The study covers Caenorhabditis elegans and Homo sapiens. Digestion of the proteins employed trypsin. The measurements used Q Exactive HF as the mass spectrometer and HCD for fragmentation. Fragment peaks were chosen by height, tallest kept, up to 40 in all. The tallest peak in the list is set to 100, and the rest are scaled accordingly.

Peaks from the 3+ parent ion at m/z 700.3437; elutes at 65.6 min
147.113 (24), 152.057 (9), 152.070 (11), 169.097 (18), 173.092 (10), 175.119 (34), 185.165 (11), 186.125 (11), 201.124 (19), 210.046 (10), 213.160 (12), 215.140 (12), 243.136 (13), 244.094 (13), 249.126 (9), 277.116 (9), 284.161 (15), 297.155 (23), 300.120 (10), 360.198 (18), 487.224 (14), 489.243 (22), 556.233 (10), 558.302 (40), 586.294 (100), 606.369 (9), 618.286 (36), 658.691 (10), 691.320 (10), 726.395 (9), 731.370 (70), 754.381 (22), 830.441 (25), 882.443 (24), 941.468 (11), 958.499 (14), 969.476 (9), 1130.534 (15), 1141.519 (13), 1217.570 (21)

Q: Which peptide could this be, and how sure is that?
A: RNESVPAQSGDQVLEEANR
P(correct): 0.99
Not ruled out: nothing close

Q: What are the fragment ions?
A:
| m/z | ion |
|---|---|
| 169.097 | internal PA |
| 175.119 | y1 |
| 185.165 | internal VL-CO |
| 213.160 | internal VL |
| 215.140 | internal LE-CO |
| 243.136 | internal LE |
| 244.094 | internal NE |
| 284.161 | internal SVP |
| 297.155 | internal PAQ |
| 360.198 | y3 |
| 487.224 | b4 |
| 489.243 | y4 |
| 556.233 | internal PAQSGD |
| 558.302 | a5 |
| 586.294 | b5 |
| 618.286 | y5 |
| 731.370 | y6 |
| 754.381 | b7 |
| 830.441 | y7 |
| 882.443 | b8 |
| 941.468 | y8-NH3 |
| 958.499 | y8 |
| 969.476 | b9 |
| 1130.534 | y10 |
| 1141.519 | b11 |
| 1217.570 | y11 |

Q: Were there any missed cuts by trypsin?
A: 1 found, after R1.